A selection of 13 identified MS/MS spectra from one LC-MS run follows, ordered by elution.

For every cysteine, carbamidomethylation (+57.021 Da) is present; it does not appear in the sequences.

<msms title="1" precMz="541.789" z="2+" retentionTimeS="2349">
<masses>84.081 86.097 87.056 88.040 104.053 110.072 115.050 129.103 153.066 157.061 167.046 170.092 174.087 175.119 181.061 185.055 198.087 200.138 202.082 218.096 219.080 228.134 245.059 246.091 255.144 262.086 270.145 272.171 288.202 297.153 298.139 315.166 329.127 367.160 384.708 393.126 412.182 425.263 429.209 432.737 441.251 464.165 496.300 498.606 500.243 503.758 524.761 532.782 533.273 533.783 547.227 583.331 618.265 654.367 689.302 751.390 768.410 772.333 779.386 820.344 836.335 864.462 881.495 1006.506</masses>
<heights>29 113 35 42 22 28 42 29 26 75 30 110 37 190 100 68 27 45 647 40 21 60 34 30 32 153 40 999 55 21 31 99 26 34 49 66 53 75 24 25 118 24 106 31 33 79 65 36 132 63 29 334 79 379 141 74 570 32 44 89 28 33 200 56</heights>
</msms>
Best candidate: SNLNASAHIR
Probability correct: 0.99
Assignments: Imm-L/I = 86.10, Imm-N = 87.06, Imm-H = 110.07, a2 = 174.09, y1 = 175.12, b2-NH3 = 185.06, int(NL-CO) = 200.14, b2 = 202.08, int(NL) = 228.13, y2 = 288.20, b3-H2O = 297.15, b3-NH3 = 298.14, b3 = 315.17, y7++ = 384.71, b4-NH3 = 412.18, y3 = 425.26, b4 = 429.21, y8-NH3++ = 432.74, y8++ = 441.25, y4 = 496.30, b5 = 500.24, prec-H2O++ = 532.78, prec-NH3++ = 533.27, y5 = 583.33, y6 = 654.37, y7-NH3 = 751.39, y7 = 768.41, y8-NH3 = 864.46, y8 = 881.50
Looks chimeric with: NM(ox)MAACDPR/2 at m/z 541.21, with b2 = 262.09, y2 = 272.17, b3 = 393.13, b4 = 464.17, y4 = 547.23, y5 = 618.27, y6 = 689.30, y7 = 820.34

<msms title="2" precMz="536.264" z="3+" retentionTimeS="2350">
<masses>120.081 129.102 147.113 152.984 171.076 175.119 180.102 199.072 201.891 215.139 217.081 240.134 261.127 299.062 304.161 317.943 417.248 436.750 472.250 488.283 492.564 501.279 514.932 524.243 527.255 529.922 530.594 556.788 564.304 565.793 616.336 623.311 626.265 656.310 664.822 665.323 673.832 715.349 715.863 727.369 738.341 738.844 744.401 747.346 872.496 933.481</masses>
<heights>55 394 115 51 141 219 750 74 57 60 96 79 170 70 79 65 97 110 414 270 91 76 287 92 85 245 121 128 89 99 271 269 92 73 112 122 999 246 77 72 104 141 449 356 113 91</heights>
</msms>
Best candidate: LM(ox)TDEEKQQAIER
Probability correct: 0.99
Assignments: y1 = 175.12, int(TD-H2O) = 199.07, int(TD) = 217.08, b2 = 261.13, y2 = 304.16, y3 = 417.25, y7++ = 436.75, y4 = 488.28, y8++ = 501.28, prec-CH4SO+++ = 514.93, prec-NH3+++ = 530.59, y9-H2O++ = 556.79, y9++ = 565.79, y5 = 616.34, y10++ = 623.31, y11-H2O++ = 664.82, y11-NH3++ = 665.32, y11++ = 673.83, y12-CH4SO++ = 715.35, y6-NH3 = 727.37, y12-H2O++ = 738.34, y12-NH3++ = 738.84, y6 = 744.40, y12++ = 747.35, y7 = 872.50

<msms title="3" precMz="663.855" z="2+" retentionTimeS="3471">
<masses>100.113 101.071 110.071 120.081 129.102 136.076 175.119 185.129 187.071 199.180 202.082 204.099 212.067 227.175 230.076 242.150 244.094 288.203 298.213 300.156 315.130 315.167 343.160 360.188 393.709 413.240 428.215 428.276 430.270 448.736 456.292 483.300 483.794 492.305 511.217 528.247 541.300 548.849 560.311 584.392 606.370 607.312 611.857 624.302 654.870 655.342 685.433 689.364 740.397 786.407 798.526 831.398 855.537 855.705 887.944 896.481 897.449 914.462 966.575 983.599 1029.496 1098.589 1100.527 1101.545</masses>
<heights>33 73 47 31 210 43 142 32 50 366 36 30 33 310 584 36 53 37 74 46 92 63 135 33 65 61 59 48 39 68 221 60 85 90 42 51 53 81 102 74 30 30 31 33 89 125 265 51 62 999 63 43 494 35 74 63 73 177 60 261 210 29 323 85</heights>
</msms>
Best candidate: LLADQPEGTNIR
Probability correct: 0.99
Assignments: Imm-Q = 101.07, y1 = 175.12, int(LA) = 185.13, int(AD) = 187.07, a2 = 199.18, b2 = 227.18, int(DQ) = 244.09, y2 = 288.20, b3 = 298.21, int(LAD) = 300.16, int(ADQ) = 315.13, y7++ = 393.71, b4 = 413.24, int(LADQ) = 428.22, y8-H2O++ = 448.74, b5 = 541.30, y5 = 560.31, y11++ = 607.31, prec-NH3++ = 655.34, y6 = 689.36, y7 = 786.41, y8-NH3 = 897.45, y8 = 914.46, y9 = 1029.50, y10 = 1100.53

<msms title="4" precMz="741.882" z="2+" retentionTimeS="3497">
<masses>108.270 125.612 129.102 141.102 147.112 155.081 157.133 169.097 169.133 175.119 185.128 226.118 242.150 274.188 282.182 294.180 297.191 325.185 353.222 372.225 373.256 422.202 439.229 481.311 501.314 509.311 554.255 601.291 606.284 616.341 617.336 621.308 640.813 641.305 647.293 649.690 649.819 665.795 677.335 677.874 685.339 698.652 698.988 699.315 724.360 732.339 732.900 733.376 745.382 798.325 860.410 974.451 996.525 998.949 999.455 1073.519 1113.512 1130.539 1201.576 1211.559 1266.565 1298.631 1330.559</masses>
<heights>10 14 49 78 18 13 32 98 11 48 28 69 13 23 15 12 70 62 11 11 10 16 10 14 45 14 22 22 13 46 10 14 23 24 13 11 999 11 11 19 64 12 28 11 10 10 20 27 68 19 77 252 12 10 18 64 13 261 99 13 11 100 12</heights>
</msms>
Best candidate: LAPAGVNDEDQVVR
Probability correct: 0.99
Assignments: int(AP-CO) = 141.10, a2 = 157.13, int(AP) = 169.10, y1 = 175.12, b2 = 185.13, int(PAG) = 226.12, y2 = 274.19, b3 = 282.18, int(PAGV) = 325.19, b4 = 353.22, y3 = 373.26, int(PAGVN) = 439.23, a6 = 481.31, y4 = 501.31, b6 = 509.31, int(PAGVND) = 554.26, y11++ = 601.29, y5 = 616.34, y12-H2O++ = 640.81, y12-NH3++ = 641.31, y12++ = 649.82, y13++ = 685.34, y6 = 745.38, y7 = 860.41, y8 = 974.45, y9 = 1073.52, y10-NH3 = 1113.51, y10 = 1130.54, y11 = 1201.58, y12 = 1298.63

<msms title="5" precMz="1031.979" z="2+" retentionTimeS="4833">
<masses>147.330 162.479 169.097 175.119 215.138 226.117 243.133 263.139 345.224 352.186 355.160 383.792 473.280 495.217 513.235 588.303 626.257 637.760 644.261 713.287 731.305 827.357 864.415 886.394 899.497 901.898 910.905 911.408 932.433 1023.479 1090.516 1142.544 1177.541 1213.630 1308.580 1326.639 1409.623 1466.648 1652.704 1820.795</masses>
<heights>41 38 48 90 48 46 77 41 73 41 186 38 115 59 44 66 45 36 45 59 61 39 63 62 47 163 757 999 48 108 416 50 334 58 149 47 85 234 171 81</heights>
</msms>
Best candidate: LEPAGEGTMSPEEFDQVAR
Probability correct: 0.99
Assignments: int(PA) = 169.10, y1 = 175.12, a2 = 215.14, int(PAG) = 226.12, b2 = 243.13, y3 = 345.22, int(EPAG) = 355.16, y4 = 473.28, y5 = 588.30, y7 = 864.42, b9 = 886.39, y17-H2O++ = 901.90, y17++ = 910.91, y17++ iso1 = 911.41, y9 = 1090.52, y10 = 1177.54, y11 = 1308.58, y12 = 1409.62, y13 = 1466.65, y15 = 1652.70, y17 = 1820.80

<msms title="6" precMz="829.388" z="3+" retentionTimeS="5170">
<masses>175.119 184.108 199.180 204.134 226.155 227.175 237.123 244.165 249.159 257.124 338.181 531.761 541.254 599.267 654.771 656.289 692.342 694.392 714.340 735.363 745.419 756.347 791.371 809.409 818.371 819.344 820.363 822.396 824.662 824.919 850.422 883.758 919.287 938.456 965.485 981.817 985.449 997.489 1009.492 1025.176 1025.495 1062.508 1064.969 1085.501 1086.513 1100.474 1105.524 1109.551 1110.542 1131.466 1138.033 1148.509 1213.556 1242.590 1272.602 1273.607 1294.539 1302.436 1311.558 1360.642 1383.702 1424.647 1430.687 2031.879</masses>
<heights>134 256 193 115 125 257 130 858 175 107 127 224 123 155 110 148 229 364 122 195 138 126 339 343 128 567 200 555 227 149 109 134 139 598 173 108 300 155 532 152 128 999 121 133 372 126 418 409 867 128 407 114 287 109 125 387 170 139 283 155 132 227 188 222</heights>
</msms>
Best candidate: ESLQQQGWQQYTAEDGSVIYR
Probability correct: 0.90
Assignments: y1 = 175.12, y2 = 338.18, y6 = 694.39, b6 = 714.34, y7 = 809.41, y8 = 938.46, y9 = 1009.49, b9 = 1085.50, y10 = 1110.54, b10 = 1213.56, y11 = 1273.61

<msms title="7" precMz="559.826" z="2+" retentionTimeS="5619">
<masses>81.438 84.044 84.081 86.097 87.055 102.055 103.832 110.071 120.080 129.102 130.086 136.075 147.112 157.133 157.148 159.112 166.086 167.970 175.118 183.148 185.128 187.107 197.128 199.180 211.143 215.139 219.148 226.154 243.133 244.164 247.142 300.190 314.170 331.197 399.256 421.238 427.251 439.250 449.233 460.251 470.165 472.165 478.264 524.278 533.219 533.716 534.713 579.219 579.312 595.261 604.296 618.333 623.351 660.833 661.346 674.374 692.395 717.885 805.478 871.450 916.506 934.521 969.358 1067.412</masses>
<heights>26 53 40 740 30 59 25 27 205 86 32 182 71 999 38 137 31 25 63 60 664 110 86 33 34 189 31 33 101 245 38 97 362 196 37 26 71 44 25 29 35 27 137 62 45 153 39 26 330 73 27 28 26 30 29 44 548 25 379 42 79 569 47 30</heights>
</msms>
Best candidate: ALEILTFSPK
Probability correct: 0.99
Assignments: Imm-E-H2O = 84.04, Imm-K-NH3 = 84.08, Imm-L/I = 86.10, Imm-E = 102.06, Imm-F = 120.08, y1-H2O = 129.10, y1-NH3 = 130.09, y1 = 147.11, a2 = 157.13, b2 = 185.13, int(LT-H2O) = 197.13, int(LT) = 215.14, y2-H2O = 226.15, int(LE) = 243.13, y2 = 244.16, b3 = 314.17, y3 = 331.20, a4 = 399.26, b4 = 427.25, y4-H2O = 460.25, y4 = 478.26, y5 = 579.31, y6 = 692.40, y7 = 805.48, y8-H2O = 916.51, y8 = 934.52

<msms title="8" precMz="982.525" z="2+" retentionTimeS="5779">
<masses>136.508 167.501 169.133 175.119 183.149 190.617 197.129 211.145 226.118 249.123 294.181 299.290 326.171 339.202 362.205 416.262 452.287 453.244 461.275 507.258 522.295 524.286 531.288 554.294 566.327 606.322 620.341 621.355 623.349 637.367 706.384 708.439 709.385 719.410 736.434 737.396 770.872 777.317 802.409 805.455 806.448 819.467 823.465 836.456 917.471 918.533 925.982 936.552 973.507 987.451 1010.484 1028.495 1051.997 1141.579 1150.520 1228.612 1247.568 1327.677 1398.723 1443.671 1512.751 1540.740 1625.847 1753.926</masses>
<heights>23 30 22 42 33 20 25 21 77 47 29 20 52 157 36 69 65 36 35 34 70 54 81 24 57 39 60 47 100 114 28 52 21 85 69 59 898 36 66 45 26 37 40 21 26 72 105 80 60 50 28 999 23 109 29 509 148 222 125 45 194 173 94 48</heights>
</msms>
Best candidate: LPQLNAVSIPEGVDDAAVR
Probability correct: 0.99
Assignments: y1 = 175.12, a2 = 183.15, b2 = 211.15, int(PQ) = 226.12, b3 = 339.20, y4 = 416.26, b4 = 452.29, int(PQLN) = 453.24, int(PQLNA) = 524.29, y5 = 531.29, b5 = 566.33, b6-NH3 = 620.34, int(PQLNAV) = 623.35, b6 = 637.37, a7 = 708.44, b7-NH3 = 719.41, b7 = 736.43, y8 = 802.41, b8-H2O = 805.46, b8-NH3 = 806.45, b8 = 823.47, y18-NH3++ = 917.47, b9-H2O = 918.53, y18++ = 925.98, b9 = 936.55, y10-H2O = 1010.48, y10 = 1028.50, y11 = 1141.58, y12 = 1228.61, y13 = 1327.68, y14 = 1398.72, y15 = 1512.75, y16 = 1625.85, y17 = 1753.93

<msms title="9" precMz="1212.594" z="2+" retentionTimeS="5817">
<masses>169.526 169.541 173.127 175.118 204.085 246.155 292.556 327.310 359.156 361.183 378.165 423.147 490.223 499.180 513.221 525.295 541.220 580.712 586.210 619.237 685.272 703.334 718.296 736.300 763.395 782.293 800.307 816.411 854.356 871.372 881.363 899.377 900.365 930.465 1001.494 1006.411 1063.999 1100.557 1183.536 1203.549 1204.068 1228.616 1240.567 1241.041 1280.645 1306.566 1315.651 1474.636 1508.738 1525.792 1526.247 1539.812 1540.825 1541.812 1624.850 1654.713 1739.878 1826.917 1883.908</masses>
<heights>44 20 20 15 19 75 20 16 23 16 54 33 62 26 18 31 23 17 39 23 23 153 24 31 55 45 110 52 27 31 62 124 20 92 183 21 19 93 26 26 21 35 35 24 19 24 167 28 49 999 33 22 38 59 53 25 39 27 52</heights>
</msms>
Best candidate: VDYYGSDVPISQVANINVEDAR
Probability correct: 0.99
Assignments: y1 = 175.12, y2 = 246.16, int(GSDV) = 359.16, y3 = 361.18, b3 = 378.17, int(YGSD) = 423.15, y4 = 490.22, int(DYYG) = 499.18, b4 = 541.22, b6 = 685.27, y6 = 703.33, y14++ = 763.40, b7-H2O = 782.29, b7 = 800.31, y7 = 816.41, a8 = 871.37, b8-H2O = 881.36, b8 = 899.38, y8 = 930.47, y9 = 1001.49, y10 = 1100.56, prec-NH3++ = 1204.07, y11 = 1228.62, b12-H2O = 1306.57, y12 = 1315.65, y14-NH3 = 1508.74, y14 = 1525.79, y15 = 1624.85, y16 = 1739.88, y17 = 1826.92, y18 = 1883.91

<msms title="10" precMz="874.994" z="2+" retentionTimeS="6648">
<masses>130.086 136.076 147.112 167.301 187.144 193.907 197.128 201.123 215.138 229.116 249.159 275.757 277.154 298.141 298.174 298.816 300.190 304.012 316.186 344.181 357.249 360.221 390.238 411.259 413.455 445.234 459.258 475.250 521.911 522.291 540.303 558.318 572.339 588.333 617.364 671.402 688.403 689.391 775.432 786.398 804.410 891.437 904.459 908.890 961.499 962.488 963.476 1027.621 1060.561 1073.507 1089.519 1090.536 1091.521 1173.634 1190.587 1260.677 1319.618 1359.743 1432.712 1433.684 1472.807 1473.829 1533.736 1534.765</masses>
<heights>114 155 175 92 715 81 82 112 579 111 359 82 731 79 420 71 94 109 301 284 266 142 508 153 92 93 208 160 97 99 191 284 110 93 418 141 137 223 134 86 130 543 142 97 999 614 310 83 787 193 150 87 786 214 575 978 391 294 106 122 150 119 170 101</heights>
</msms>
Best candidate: IYLVSIVGESAPYPLK
Probability correct: 0.99
Assignments: y1-NH3 = 130.09, Imm-Y = 136.08, y1 = 147.11, int(SI) = 201.12, a2 = 249.16, b2 = 277.15, int(LVS) = 300.19, y3 = 357.25, b3 = 390.24, b5-H2O = 558.32, y5 = 617.36, b6-H2O = 671.40, y6 = 688.40, y7 = 775.43, y9 = 961.50, y10 = 1060.56, y11 = 1173.63, y12 = 1260.68, y13 = 1359.74

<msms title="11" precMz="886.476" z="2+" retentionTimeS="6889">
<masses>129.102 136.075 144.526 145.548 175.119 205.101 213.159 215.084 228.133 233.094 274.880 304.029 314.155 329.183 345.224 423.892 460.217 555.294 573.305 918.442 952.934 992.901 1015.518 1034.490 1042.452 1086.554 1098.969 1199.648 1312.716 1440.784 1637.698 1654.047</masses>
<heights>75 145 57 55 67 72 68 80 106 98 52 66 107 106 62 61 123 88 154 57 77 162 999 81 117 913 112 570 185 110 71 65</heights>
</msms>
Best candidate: MTVQLIAPIAMEEGLR
Probability correct: 0.99
Assignments: y1 = 175.12, a2 = 205.10, b2-H2O = 215.08, int(VQ) = 228.13, b2 = 233.09, b3-H2O = 314.16, int(TVQ) = 329.18, y3 = 345.22, b4 = 460.22, b5-H2O = 555.29, b5 = 573.31, y9 = 1015.52, y10 = 1086.55, y11 = 1199.65, y12 = 1312.72, y13 = 1440.78

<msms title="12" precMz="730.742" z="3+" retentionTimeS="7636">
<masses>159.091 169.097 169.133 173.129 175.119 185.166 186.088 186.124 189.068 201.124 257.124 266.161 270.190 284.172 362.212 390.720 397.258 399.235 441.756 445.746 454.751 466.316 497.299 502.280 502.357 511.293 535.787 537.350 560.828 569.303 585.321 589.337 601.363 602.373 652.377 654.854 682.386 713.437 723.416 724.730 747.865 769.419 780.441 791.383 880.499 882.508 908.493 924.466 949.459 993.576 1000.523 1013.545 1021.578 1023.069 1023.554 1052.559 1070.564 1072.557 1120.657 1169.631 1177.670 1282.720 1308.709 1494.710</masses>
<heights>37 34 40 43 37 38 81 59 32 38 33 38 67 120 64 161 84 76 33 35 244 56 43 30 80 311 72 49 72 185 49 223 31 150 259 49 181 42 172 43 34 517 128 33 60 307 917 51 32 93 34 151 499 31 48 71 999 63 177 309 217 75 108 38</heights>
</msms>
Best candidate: RIPVADAGQLVGMLSLGDIHK
Probability correct: 0.99
Assignments: int(LS-CO) = 173.13, b3-H2O++ = 175.12, int(GQ) = 186.09, int(GM) = 189.07, int(LS) = 201.12, int(AGQ) = 257.12, y2-H2O = 266.16, b2 = 270.19, y2 = 284.17, b7++ = 362.21, b8++ = 390.72, y3 = 397.26, y8++ = 441.76, b9-H2O++ = 445.75, b9++ = 454.75, b4 = 466.32, b10++ = 511.29, y10++ = 535.79, b5 = 537.35, b11++ = 560.83, y5 = 569.30, y11++ = 585.32, b12++ = 589.34, b6 = 652.38, b13++ = 654.85, y6 = 682.39, b7 = 723.42, prec-H2O+++ = 724.73, y7 = 769.42, b8 = 780.44, a9 = 880.50, y8 = 882.51, b9 = 908.49, y9 = 1013.55, b10 = 1021.58, y10-H2O = 1052.56, y10 = 1070.56, b11 = 1120.66, y11 = 1169.63, b12 = 1177.67, y12 = 1282.72, b13 = 1308.71

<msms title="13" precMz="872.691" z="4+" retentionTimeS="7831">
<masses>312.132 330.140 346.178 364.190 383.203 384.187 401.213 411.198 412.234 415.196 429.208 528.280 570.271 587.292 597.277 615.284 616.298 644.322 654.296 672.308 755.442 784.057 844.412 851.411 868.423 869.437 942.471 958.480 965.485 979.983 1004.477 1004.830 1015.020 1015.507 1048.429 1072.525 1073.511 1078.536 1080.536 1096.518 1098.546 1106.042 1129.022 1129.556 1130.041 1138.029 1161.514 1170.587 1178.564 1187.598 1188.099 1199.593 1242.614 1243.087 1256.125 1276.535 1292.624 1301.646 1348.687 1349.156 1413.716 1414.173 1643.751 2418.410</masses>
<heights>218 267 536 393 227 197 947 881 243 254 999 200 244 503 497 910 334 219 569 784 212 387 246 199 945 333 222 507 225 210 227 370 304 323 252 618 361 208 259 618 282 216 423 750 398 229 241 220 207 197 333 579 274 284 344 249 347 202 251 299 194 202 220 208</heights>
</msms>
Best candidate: AGGSGVWGPVPMPPNAHVSDDDIKVIVEWIMTL
Probability correct: 0.90
Assignments: b5-H2O = 312.13, b5 = 330.14, y3-H2O = 346.18, y3 = 364.19, a6 = 401.21, b6-H2O = 411.20, int(VEW) = 415.20, b6 = 429.21, int(IVEW) = 528.28, a7 = 587.29, b7-H2O = 597.28, b7 = 615.28, b8-H2O = 654.30, b8 = 672.31, b10 = 868.42, b28+++ = 942.47, y26+++ = 958.48, b11 = 965.49, b29+++ = 1004.48, b12 = 1096.52, b23++ = 1129.02, y21-H2O++ = 1187.60, y21-NH3++ = 1188.10, b25++ = 1242.61, y23-H2O++ = 1301.65, b27++ = 1348.69

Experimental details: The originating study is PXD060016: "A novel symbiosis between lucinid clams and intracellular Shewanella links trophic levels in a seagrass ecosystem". Experimental condition: organism: Loripes orbiculatus with symbionts (Candidatus Thiodiazotropha taylori, Shewanella sp.); material: gill tissue; setting: intertidal seagrass sediment. The enzyme used for digestion was trypsin. Measured on Q Exactive HF (HCD).